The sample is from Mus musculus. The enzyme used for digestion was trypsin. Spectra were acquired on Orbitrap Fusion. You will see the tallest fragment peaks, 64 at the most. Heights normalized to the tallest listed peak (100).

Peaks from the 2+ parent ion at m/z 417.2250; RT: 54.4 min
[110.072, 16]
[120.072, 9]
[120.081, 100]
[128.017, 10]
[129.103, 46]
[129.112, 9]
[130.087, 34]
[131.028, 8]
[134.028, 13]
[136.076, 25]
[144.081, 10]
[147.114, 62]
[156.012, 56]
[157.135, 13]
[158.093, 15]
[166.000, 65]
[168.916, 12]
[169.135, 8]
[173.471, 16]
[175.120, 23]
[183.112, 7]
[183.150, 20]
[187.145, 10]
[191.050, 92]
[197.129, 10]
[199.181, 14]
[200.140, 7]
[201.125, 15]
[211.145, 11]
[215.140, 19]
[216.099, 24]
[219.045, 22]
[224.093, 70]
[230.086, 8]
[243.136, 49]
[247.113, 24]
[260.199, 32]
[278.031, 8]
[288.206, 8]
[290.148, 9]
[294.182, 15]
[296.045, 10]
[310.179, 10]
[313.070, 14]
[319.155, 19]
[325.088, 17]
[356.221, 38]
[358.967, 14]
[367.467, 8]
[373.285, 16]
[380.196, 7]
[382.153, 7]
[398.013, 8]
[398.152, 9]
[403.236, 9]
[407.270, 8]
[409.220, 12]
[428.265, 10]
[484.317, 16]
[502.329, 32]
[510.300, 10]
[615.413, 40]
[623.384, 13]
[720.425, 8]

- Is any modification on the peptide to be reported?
  Yes, modified as follows: carboxymethylation on C2.

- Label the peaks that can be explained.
  129.103 y1-H2O
130.087 y1-NH3
147.114 y1
191.050 a2
219.045 b2
260.199 y2
356.221 internal-LEL
373.285 y3
484.317 y4-H2O
502.329 y4
615.413 y5

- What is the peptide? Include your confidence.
  GC[Carboxymethyl]LELIK
ID confidence: secure, 99%

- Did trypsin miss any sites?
  None.